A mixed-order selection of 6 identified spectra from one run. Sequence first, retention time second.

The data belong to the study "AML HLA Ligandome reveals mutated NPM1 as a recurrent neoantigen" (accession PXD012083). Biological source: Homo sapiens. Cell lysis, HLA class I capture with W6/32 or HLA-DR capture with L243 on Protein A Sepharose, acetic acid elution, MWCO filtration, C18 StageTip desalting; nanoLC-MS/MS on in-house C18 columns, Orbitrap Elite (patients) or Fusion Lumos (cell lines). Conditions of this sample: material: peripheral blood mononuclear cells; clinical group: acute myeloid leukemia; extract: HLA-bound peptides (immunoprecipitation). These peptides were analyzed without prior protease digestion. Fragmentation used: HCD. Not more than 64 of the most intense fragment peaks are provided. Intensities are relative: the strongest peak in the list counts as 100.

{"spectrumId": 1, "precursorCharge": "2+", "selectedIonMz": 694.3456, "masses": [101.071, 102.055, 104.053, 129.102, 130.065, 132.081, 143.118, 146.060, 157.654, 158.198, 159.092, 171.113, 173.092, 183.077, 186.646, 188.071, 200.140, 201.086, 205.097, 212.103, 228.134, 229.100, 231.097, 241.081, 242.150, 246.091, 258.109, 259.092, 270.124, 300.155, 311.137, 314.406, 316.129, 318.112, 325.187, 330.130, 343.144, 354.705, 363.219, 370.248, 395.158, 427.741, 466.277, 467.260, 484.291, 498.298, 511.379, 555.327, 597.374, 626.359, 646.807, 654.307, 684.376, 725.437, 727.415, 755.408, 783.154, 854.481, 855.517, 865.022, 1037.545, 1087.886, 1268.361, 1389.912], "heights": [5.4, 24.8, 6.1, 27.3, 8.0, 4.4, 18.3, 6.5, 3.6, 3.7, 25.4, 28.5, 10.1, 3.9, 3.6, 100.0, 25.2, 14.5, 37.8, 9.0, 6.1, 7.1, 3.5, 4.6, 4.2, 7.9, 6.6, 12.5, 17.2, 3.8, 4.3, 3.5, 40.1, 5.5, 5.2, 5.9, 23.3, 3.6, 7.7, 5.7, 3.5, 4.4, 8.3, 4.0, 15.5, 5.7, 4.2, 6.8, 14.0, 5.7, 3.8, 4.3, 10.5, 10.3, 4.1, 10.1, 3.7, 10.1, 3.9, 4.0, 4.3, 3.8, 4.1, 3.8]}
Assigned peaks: y1 +W at 205.097, b2 +VA at 171.113, b3 +A at 242.150, b4 +K at 370.248, b5 +N at 484.291, b6 +L at 597.374, b7 +Q at 725.437, b7++ at 363.219, b8 +E at 854.481, b8++ at 427.741, y2-H2O at 316.129, b5-H2O at 466.277, b5-NH3 at 467.260, b7-NH3++ at 354.705, b10-NH3 at 1037.545, a2 at 143.118, int. EAE at 330.130, Q immonium at 101.071, E immonium at 102.055, W immonium at 159.092
Hits:
#1 VAAKNLQEAEEW (99%)
RT: 90.9 min

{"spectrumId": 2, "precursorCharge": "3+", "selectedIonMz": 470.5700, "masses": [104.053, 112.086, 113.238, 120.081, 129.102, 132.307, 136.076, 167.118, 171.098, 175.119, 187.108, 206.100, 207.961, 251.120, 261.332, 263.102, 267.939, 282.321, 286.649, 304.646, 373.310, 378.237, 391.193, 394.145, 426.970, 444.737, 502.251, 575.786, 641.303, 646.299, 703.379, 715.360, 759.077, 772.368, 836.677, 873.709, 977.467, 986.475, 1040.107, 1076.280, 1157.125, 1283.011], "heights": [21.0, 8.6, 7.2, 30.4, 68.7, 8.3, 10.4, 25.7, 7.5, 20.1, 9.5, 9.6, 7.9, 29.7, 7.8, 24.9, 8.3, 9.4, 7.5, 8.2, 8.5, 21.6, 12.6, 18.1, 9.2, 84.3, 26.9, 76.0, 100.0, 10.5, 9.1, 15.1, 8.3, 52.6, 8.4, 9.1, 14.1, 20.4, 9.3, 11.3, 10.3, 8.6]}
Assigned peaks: y1 +R at 175.119, y3 +SE at 391.193, y8++ at 444.737, y9++ +D at 502.251, y10++ +F at 575.786, y11++ +M at 641.303, y7-NH3 at 772.368, y9-NH3 at 986.475, int. FD at 263.102, int. MFD at 394.145, M immonium at 104.053, R-NH3 immonium at 112.086, F immonium at 120.081
Hits:
#1 KMFDVGGQRSER (99%)
RT: 43.9 min

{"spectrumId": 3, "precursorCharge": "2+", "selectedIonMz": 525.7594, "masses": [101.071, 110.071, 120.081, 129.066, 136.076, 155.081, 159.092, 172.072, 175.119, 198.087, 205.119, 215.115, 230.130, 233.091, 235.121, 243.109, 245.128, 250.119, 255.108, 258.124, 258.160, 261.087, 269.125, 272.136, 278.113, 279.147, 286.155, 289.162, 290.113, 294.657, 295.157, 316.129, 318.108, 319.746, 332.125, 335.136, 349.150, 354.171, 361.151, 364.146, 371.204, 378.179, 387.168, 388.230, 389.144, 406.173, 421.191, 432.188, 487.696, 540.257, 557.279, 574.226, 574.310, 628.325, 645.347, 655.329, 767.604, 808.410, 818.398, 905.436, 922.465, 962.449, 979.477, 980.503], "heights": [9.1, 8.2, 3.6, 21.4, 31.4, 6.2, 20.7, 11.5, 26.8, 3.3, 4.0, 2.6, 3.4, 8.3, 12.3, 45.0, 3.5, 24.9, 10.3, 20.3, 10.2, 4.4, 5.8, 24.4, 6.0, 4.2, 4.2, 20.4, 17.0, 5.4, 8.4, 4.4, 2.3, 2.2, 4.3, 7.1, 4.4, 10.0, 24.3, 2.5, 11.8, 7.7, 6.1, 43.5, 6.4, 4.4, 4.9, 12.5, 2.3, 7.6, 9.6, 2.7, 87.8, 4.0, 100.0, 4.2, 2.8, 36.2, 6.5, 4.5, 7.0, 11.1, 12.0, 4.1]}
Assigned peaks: y1 +R at 175.119, y2 +N at 289.162, y3 +V at 388.230, y4 +W at 574.310, y5 +A at 645.347, y6 +Y at 808.410, y8 +GN at 979.477, b2 +AG at 129.066, b3 +N at 243.109, b4 +Y at 406.173, y2-NH3 at 272.136, y3-NH3 at 371.204, y4-NH3 at 557.279, y4-NH3++ at 279.147, y5-NH3 at 628.325, y8-NH3 at 962.449, b4-NH3 at 389.144, a2 at 101.071, a3 at 215.115, a4 at 378.179, int. GN at 172.072, int. AW-CO at 230.130, int. NY-CO at 250.119, int. AW at 258.124, int. WV-CO at 258.160, int. NY at 278.113, int. WV at 286.155, int. GNY at 335.136, int. NYA at 349.150, int. YAW at 421.191, Y immonium at 136.076, W immonium at 159.092
Hits:
#1 AGNYAWVNR (99%)
RT: 67.5 min

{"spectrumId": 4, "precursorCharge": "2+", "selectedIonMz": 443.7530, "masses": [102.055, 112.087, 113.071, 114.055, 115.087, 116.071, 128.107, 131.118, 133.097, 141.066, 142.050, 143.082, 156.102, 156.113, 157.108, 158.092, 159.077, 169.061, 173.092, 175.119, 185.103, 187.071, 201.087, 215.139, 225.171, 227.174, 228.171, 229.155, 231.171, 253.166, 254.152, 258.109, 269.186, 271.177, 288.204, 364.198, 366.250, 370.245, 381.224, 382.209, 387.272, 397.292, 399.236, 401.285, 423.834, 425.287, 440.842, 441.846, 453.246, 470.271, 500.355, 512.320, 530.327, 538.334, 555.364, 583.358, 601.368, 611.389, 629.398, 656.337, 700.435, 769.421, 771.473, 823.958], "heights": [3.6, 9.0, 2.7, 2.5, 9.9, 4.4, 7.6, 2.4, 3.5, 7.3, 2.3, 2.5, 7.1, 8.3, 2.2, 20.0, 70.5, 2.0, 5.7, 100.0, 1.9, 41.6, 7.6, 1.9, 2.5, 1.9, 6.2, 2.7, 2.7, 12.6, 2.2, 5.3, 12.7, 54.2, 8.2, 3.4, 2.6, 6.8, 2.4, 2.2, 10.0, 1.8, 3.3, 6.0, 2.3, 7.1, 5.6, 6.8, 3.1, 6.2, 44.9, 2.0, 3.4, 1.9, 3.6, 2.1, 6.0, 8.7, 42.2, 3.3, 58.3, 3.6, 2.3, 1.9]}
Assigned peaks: y2 +LV at 231.171, y3 +R at 387.272, y4 +I at 500.355, y5 +E at 629.398, y6 +A at 700.435, y7 +A at 771.473, b2 +DA at 187.071, b3 +A at 258.109, b6 +EIR at 656.337, b7 +L at 769.421, y3-NH3 at 370.245, y5-H2O at 611.389, b2-H2O at 169.061, a2 at 159.077, int. AA-CO at 115.087, int. AA at 143.082, int. AE-CO at 173.092, int. AE at 201.087, int. EIR-H2O at 381.224, int. EIR at 399.236, int. AEIR at 470.271, int. EIRL at 512.320, E immonium at 102.055, R-NH3 immonium at 112.087
Hits:
#1 DAAEIRLV (99%)
RT: 88.4 min

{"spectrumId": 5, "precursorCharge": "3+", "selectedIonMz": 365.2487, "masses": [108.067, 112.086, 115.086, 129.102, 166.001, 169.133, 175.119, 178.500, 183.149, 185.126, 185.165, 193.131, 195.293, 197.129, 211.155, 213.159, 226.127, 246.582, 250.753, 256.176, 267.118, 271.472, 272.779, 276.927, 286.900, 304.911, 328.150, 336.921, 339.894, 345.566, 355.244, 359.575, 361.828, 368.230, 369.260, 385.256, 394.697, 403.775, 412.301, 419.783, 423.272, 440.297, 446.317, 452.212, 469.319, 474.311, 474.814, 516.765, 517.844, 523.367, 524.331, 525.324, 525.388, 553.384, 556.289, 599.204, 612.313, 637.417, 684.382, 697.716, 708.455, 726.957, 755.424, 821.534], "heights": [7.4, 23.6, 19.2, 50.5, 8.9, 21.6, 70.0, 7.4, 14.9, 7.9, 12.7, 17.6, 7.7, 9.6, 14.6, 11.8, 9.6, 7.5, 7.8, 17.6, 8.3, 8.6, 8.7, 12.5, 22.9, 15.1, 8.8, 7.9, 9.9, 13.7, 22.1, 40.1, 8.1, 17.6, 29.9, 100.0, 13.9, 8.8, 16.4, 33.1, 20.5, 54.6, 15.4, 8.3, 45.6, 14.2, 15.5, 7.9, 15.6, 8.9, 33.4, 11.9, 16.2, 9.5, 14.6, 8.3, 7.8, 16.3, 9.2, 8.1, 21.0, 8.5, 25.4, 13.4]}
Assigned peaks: y1 +R at 175.119, y3 +PI at 385.256, y3++ at 193.131, y7++ at 419.783, y8++ +V at 469.319, b2 +RV at 256.176, b3 +I at 369.260, b4 +A at 440.297, b5 +I at 553.384, b6++ +R at 355.244, b7++ +P at 403.775, y3-NH3 at 368.230, y4-NH3 at 524.331, y5-NH3 at 637.417, y6-NH3 at 708.455, y7-NH3 at 821.534, b4-NH3 at 423.272, a4 at 412.301, a5 at 525.388, p-NH3+++ at 359.575, int. IA at 185.126, int. VI-CO at 185.165, int. VI at 213.159, R-NH3 immonium at 112.086
Hits:
#1 RVIAIRPIR (99%)
RT: 52.0 min

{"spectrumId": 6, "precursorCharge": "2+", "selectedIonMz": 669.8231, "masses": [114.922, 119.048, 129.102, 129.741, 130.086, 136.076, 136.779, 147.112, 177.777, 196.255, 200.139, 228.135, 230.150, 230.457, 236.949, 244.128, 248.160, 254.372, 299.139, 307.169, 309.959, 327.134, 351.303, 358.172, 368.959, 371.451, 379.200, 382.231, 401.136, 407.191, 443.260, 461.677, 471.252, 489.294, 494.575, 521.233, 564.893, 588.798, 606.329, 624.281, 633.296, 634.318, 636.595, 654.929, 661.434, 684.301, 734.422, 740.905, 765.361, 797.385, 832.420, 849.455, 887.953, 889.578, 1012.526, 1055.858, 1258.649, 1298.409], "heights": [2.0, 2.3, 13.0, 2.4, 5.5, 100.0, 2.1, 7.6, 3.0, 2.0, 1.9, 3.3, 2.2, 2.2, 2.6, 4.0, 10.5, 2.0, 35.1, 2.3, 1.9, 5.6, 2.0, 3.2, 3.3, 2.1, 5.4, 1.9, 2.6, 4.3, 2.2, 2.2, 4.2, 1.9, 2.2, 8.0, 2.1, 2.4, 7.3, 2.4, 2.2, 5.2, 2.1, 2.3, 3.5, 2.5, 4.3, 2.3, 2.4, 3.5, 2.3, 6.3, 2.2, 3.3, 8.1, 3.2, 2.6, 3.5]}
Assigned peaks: y1 +K at 147.112, y2 +T at 248.160, y3 +M at 379.200, y5 +NI at 606.329, y6 +K at 734.422, y7 +D at 849.455, y8 +Y at 1012.526, b2 +YY at 327.134, y1-H2O at 129.102, y1-NH3 at 130.086, y2-H2O at 230.150, y7-NH3 at 832.420, a2 at 299.139, int. NI-CO at 200.139, int. NI at 228.135, int. DK at 244.128, int. DKN at 358.172, int. YDK at 407.191, int. YDKN at 521.233, Y immonium at 136.076
Hits:
#1 YYYDKNIMTK (99%)
RT: 68.5 min